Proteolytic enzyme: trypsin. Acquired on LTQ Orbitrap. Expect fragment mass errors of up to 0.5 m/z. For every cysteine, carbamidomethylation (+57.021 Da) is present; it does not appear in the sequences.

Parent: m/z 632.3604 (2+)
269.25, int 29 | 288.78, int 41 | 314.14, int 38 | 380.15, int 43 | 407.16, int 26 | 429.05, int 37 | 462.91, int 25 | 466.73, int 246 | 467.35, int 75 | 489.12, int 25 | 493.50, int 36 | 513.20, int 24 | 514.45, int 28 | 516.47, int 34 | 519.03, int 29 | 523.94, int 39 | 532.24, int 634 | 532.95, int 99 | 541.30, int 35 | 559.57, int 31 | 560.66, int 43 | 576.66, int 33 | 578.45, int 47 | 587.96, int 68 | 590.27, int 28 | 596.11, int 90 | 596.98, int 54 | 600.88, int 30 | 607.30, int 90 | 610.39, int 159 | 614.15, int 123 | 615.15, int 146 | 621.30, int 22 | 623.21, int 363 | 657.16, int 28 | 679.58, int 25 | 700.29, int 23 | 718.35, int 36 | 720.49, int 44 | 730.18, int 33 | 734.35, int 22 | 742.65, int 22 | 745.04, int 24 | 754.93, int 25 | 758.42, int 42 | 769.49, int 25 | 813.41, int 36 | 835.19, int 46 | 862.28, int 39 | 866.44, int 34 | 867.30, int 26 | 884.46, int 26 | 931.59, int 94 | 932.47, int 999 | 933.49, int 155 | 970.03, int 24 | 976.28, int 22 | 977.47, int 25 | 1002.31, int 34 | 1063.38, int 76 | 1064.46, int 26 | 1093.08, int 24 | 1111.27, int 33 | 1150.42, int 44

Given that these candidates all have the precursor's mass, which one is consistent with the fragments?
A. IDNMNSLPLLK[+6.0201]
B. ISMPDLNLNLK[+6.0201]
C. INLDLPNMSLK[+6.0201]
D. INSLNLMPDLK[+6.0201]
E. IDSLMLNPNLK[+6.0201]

B

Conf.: confident, 99%
Ion assignments:
- 314.14: b3-H2O
- 380.15: y3
- 429.05: b4
- 466.73: y8^2
- 532.24: y9^2
- 590.27: y5-NH3
- 607.30: y5
- 623.21: precursor-H2O^2
- 657.16: b6
- 720.49: y6
- 866.44: b8-H2O
- 884.46: b8
- 932.47: y8
- 933.49: y8 M+1
- 1063.38: y9
- 1064.46: y9 M+1
- 1150.42: y10